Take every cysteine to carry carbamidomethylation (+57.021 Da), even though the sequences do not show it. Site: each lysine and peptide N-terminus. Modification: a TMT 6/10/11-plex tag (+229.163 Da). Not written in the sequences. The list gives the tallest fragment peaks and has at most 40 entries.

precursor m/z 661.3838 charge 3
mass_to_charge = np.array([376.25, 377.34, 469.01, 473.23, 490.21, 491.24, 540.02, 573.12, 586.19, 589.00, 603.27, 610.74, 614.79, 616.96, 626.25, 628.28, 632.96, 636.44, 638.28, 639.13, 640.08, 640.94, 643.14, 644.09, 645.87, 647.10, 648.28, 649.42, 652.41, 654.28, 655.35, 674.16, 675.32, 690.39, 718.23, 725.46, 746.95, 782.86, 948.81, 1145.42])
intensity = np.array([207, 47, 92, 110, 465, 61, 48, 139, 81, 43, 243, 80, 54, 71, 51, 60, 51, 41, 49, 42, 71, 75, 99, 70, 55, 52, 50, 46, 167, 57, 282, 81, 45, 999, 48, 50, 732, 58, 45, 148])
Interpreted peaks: {"y1": 376.25, "y2": 490.21, "y3": 603.27, "y4": 674.16, "y8²⁺": 614.79, "b8": 1145.42, "b8²⁺": 573.12, "b10²⁺": 690.39, "b11²⁺": 746.95, "y2-NH3": 473.23, "y3-NH3": 586.19, "b9-H2O²⁺": 645.87, "y1 isotope": 377.34, "y2 isotope": 491.24, "y4 isotope": 675.32}
Candidate: IAILNFDEYALNK
Conf.: high, 99%
PTMs: only the fixed ones
Theoretical neutral mass: 1981.1290 Da
Explained intensity: 66%
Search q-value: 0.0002
Species: Mus musculus
Residues whose order the peaks leave open: I1-N5, F6-E8

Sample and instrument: Sample source (organism): Mus musculus. The peptides result from digestion with trypsin. Fragmentation type: CID. The fragment scans are low resolution (about ±0.5 m/z).